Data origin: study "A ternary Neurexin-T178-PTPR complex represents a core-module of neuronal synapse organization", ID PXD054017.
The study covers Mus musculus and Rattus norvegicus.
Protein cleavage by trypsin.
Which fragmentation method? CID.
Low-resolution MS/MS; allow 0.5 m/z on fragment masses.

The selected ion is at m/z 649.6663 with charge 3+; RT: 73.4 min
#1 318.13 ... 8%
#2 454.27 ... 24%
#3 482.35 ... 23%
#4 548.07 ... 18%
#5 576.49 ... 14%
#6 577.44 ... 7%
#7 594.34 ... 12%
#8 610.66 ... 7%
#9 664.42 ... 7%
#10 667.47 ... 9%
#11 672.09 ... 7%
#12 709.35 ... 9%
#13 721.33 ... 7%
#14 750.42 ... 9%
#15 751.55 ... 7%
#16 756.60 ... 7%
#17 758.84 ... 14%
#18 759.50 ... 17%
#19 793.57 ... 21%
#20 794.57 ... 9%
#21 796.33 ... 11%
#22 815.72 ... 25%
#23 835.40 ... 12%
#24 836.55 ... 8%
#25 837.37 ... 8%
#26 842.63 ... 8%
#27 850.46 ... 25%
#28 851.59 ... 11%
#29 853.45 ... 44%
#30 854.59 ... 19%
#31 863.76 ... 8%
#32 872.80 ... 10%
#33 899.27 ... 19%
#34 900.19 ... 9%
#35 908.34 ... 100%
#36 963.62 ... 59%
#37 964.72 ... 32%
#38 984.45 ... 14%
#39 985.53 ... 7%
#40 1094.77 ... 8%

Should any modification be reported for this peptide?
No, nothing to report.

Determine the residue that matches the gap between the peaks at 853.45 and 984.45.
The match is methionine (M): gap 131.00, residue mass 131.04.

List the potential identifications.
* VILQPLEGIMGSDYINAN (confidence 0.99)

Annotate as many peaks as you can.
318.13 y3, 594.34 y5, 709.35 y6, 796.33 y7, 853.45 y8, 984.45 y9, 454.27 b4, 664.42 b6, 793.57 b7, 850.46 b8, 963.62 b9, 482.35 b9 2+, 1094.77 b10, 548.07 b10 2+, 576.49 b11 2+, 758.84 b14 2+, 815.72 b15 2+, 872.80 b16 2+, 908.34 b17 2+, 835.40 y8-H2O, 863.76 b16-H2O 2+, 899.27 b17-H2O 2+, 794.57 b7 isotope, 836.55 y8-H2O isotope, 851.59 b8 isotope, 854.59 y8 isotope, 964.72 b9 isotope, 985.53 y9 isotope